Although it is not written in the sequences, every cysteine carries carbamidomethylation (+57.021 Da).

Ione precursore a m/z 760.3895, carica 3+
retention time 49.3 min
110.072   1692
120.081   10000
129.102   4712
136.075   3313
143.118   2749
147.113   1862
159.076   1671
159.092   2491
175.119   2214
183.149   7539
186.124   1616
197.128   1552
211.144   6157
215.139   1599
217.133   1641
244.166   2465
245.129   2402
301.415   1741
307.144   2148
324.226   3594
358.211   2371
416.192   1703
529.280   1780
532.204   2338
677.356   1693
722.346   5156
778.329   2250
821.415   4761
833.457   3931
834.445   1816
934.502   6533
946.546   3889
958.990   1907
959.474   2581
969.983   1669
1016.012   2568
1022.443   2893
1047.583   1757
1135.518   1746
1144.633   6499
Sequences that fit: {"EGFDTLDPFIPILVSNYNPK": "99%"}
Mods: none | Elemental formula: C107H159N23O32 | Mass error: -2.4 ppm | Matched intensity: 69% | Backbone bonds with an ion: 10 of 19 | From protein: Small ribosomal subunit protein mS29 (DAP3, F6QI84) | Stretches of unproven order: E1-D7, P8-F9, S15-Y17
Annotated peaks: 120.08 immonium F, 129.10 y1-H2O, 136.08 immonium Y, 147.11 y1, 159.08 a2, 183.15 internal IP-CO, 197.13 internal TL-H2O, 211.14 internal IP, 215.14 internal TL, 217.13 internal PF-CO, 244.17 y2, 245.13 internal PF, 324.23 internal IPI, 358.21 y3, 532.20 b5-H2O, 722.35 y6, 778.33 b7, 821.42 y7, 934.50 y8, 1022.44 b9, 1047.58 y9, 1135.52 b10, 1144.63 y10

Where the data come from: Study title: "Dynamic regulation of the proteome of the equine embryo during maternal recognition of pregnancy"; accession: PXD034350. Origin (species): Equus caballus. Sample details: material: embryo (conceptus). The proteins underwent trypsin digestion. Instrument: Q Exactive HF; fragmentation: HCD.